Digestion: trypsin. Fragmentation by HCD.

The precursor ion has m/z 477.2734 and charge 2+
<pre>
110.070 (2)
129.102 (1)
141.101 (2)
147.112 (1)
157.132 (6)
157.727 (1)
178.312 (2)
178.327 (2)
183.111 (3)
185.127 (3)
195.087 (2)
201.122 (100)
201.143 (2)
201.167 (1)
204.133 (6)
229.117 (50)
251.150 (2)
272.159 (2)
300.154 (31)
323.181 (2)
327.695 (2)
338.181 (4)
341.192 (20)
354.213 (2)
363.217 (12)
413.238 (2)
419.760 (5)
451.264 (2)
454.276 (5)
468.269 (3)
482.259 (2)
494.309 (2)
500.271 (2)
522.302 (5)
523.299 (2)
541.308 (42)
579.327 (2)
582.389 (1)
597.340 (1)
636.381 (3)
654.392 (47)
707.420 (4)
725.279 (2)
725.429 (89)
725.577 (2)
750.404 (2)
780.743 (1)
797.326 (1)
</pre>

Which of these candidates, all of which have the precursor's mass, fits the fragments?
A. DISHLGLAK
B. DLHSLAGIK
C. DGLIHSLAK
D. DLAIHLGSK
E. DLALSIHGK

E
Matching b and y ions: 5 for A, 5 for B, 2 for C, 10 for D and 15 for E.

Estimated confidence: very high, 99%
Peak annotations: 147.112 (y1); 204.133 (y2); 341.192 (y3); 454.276 (y4); 541.308 (y5); 654.392 (y6); 327.695 (y6++); 725.429 (y7); 363.217 (y7++); 419.760 (y8++); 229.117 (b2); 300.154 (b3); 413.238 (b4); 500.271 (b5); 750.404 (b7); 129.102 (y1-H2O); 323.181 (y3-H2O); 523.299 (y5-H2O); 636.381 (y6-H2O); 707.420 (y7-H2O); 354.213 (y7-H2O++); 482.259 (b5-H2O); 201.122 (a2); 272.159 (a3); 468.269 (prec-H2O++); 157.132 (int(LA-CO)); 185.127 (int(LA)); 195.087 (int(HG)); 251.150 (int(IH)); 338.181 (int(SIH)); 451.264 (int(LSIH)); 110.070 (immonium H)